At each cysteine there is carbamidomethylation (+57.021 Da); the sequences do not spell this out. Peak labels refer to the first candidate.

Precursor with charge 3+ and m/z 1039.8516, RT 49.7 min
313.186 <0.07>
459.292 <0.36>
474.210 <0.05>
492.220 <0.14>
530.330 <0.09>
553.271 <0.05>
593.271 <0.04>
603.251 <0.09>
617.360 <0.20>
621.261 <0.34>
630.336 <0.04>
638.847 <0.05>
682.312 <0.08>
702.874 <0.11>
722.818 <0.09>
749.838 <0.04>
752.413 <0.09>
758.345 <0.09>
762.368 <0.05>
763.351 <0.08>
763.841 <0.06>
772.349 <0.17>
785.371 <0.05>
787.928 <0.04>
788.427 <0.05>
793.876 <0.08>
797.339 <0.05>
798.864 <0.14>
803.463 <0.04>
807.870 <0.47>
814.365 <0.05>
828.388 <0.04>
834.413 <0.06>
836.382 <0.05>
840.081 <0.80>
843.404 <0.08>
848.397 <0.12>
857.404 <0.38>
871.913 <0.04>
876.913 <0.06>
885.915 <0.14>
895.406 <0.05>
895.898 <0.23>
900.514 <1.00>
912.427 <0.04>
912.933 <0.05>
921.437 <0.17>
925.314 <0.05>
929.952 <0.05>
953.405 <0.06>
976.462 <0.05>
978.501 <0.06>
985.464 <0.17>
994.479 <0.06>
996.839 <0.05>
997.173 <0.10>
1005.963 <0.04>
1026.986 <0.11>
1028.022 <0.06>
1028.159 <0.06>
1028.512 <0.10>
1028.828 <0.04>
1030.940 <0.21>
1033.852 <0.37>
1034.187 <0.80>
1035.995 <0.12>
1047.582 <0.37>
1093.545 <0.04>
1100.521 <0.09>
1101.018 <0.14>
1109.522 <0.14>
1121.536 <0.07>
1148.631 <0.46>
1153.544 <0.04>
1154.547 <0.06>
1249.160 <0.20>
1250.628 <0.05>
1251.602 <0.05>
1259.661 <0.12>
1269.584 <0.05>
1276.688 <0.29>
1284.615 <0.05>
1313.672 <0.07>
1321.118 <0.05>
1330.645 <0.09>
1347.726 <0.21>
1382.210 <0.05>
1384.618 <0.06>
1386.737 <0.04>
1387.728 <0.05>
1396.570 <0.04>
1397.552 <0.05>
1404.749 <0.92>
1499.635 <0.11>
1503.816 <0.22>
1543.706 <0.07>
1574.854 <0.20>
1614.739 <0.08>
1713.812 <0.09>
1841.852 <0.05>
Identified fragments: 459.292 y4; 530.330 y5 +A; 617.360 y6 +S; 803.463 y8 +SV; 900.514 y9 +P; 1047.582 y10 +F; 1148.631 y11 +T; 1276.688 y12 +Q; 638.847 y12 2+; 1347.726 y13 +A; 1404.749 y14 +G; 702.874 y14 2+; 1503.816 y15 +V; 752.413 y15 2+; 1574.854 y16 +A; 787.928 y16 2+; 1313.672 y24 2+; 1382.210 y25 2+ +H; 996.839 y28 3+ +GPA; 492.220 b5; 621.261 b6 +E; 1121.536 b10; 722.818 b12 2+ +YC; 1543.706 b13 +V; 772.349 b13 2+; 1614.739 b14 +A; 807.870 b14 2+; 1713.812 b15 +V; 857.404 b15 2+; 885.915 b16 2+ +G; 1841.852 b17 +A; 921.437 b17 2+; 985.464 b18 2+ +Q; 1035.995 b19 2+ +T; 1109.522 b20 2+ +F; 1259.661 y12-NH3; 630.336 y12-NH3 2+; 1386.737 y14-H2O; 1387.728 y14-NH3; 474.210 b5-H2O; 603.251 b6-H2O; 763.351 b13-H2O 2+; 763.841 b13-NH3 2+; 798.864 b14-H2O 2+; 848.397 b15-H2O 2+; 876.913 b16-H2O 2+; 912.427 b17-H2O 2+; 1026.986 b19-H2O 2+; 1100.521 b20-H2O 2+; 1101.018 b20-NH3 2+; 1321.118 b25-H2O 2+; 593.271 a6; 1093.545 a10; 1033.852 prec-H2O 3+; 1034.187 prec-NH3 3+; 313.186 int. PSK; 788.427 y16 2+ M+1; 912.933 b17-H2O 2+ M+1; 997.173 y28 3+ M+1
Best candidate: EGPAHEPKFQYCVAVGAQTFPSVSAPSKK
Est. probability: 99%
Other possibilities: n/a
Modified residues: only the fixed ones
Precursor error: -1.9 ppm
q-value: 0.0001
From protein: Double-stranded RNA-specific adenosine deaminase (ADAR, P55265)
Location: 638-666
Neutral mass: 3116.533 Da

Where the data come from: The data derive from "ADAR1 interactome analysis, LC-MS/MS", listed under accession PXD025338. This sample is of Homo sapiens origin. The study examines how the E3 ubiquitin ligase SMURF2 regulates the RNA editing enzyme ADAR1p110 and its protein-protein interactions. Tagged ADAR1p110 or MYC-tagged proteins were immunoprecipitated from transduced HEK-293T cells and the co-purified proteins were identified by LC-MS/MS. The sample: strain: HEK-293T; material: cells. Enzyme: trypsin. Note that the data were acquired on Q Exactive with HCD fragmentation.